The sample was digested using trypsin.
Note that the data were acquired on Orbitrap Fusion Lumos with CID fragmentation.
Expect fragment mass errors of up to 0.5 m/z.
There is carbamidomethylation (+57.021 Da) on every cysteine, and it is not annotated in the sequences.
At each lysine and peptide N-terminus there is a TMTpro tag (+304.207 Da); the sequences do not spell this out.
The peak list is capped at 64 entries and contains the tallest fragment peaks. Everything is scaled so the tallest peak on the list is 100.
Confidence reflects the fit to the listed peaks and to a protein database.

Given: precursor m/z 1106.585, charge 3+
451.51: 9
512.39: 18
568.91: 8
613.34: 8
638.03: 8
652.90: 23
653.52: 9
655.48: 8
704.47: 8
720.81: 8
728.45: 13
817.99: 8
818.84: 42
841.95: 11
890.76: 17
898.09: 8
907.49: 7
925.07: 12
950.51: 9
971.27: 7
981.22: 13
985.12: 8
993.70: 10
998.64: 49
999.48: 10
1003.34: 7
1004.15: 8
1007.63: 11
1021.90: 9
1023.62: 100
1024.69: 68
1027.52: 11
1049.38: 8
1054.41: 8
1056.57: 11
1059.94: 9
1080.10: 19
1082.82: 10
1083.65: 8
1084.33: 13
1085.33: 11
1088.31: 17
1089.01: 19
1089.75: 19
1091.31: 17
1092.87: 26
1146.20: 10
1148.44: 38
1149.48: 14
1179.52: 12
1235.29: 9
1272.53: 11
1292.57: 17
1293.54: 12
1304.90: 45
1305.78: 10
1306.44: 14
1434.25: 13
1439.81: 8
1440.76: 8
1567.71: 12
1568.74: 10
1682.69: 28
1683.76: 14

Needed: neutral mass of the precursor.
That works out to 3316.733 Da: (m/z − 1.00728) × 3.

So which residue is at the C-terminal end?
Lysine, written K.

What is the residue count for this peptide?
25 residues long.

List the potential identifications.
NECLEAGTLFQDPSFPAIPSALGFK
Est. probability: 99%
Other possibilities: none

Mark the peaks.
{"y7": 1023.62, "y7 isotope": 1024.69, "b15-H2O^2+": 998.64, "y10": 1304.90, "y13^2+": 818.84, "b18^2+": 1148.44, "b12": 1682.69, "y10^2+": 652.90, "y7^2+": 512.39, "b9": 1292.57, "b13^2+": 890.76, "b12 isotope": 1683.76, "b24^2+": 1434.25, "b14-H2O^2+": 925.07, "b11": 1567.71, "b9 isotope": 1293.54, "b8": 1179.52, "b15^2+": 1007.63, "b12^2+": 841.95, "b11 isotope": 1568.74, "b5": 950.51, "y1": 451.51, "y3": 655.48, "b10 isotope": 1440.76, "y8^2+": 568.91, "b10": 1439.81, "b6-H2O": 1003.34}